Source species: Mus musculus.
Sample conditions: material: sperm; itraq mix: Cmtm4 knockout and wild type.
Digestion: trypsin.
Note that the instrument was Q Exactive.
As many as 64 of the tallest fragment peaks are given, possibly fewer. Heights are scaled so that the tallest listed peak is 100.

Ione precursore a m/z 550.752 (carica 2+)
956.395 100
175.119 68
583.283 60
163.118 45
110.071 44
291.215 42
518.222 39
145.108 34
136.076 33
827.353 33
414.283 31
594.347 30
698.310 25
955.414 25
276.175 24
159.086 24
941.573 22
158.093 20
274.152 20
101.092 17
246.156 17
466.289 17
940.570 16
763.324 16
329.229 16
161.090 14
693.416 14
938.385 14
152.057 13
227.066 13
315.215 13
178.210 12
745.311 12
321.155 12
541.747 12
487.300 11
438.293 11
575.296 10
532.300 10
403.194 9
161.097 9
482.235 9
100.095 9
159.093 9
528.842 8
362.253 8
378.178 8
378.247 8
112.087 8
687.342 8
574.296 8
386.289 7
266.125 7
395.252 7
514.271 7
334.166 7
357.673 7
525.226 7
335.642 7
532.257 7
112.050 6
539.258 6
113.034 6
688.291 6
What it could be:
1. [+144.1021]-EEDTSGYR, very high
Modified residues: an iTRAQ 4-plex tag on the N-terminus; Formula: C42[13C]3H69N12[15N]O19; From protein: Desmoplakin (Dsp, E9Q557); Species: Mus musculus; Observed mass: 1099.489 Da
Ion assignments:
- imm R-NH3, 112.087
- imm Y, 136.076
- whole tag, 145.108
- y1-NH3, 158.093
- y1, 175.119
- a1, 246.156
- b1, 274.152
- y2-NH3, 321.155
- y3-NH3, 378.178
- b2, 403.194
- y4, 482.235
- b3, 518.222
- precursor-H2O^2+, 541.747
- y5, 583.283
- b5-H2O, 688.291
- y6, 698.310
- b6-H2O, 745.311
- b6, 763.324
- y7, 827.353